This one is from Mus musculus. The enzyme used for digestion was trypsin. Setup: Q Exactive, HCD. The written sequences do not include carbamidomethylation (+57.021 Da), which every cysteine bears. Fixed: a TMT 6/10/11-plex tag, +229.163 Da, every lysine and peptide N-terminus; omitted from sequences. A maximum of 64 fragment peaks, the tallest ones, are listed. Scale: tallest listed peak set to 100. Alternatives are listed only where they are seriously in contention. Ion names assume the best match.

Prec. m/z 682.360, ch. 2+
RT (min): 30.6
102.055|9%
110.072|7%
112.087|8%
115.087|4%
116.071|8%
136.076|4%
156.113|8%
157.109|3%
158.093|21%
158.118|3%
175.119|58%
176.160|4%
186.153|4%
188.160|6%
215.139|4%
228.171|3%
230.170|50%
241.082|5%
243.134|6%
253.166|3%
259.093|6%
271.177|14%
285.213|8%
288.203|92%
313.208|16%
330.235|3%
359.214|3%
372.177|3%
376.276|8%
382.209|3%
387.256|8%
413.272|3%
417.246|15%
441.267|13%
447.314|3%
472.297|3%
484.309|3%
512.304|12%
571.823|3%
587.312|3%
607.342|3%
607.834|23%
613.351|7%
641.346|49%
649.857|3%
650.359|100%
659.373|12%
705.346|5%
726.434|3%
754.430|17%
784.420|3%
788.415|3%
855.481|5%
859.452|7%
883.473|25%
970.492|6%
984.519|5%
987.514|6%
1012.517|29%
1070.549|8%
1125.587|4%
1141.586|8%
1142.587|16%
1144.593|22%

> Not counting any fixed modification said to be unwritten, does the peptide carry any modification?
Yes: oxidation on M1.

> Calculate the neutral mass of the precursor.
First m/z − 1.00728, then × 2: 1362.705 Da.

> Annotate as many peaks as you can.
102.055 [immonium E] | 112.087 [immonium R-17] | 157.109 [y1-18] | 158.093 [y1-17] | 175.119 [y1] | 230.170 [whole tag] | 271.177 [y2-17] | 288.203 [y2] | 372.177 [internal-EIE] | 417.246 [y3] | 441.267 [b2-64] | 512.304 [b3-64] | 641.346 [b4-64] | 650.359 [precursor-64^2] | 659.373 [y5] | 705.346 [b4] | 754.430 [b5-64] | 788.415 [y6] | 859.452 [y7] | 883.473 [b6-64] | 970.492 [y8-17] | 987.514 [y8] | 1012.517 [b7-64]

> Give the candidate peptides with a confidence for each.
M(+15.99)QAEIEELR
Chance of being right: 99%

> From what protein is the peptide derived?
Myosin-4 (Myh4, Q5SX39), residues 1685 to 1693.

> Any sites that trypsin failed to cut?
Count: 0.

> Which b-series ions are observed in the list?
b4.

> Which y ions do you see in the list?
y1, y2, y3, y5, y6, y7 and y8.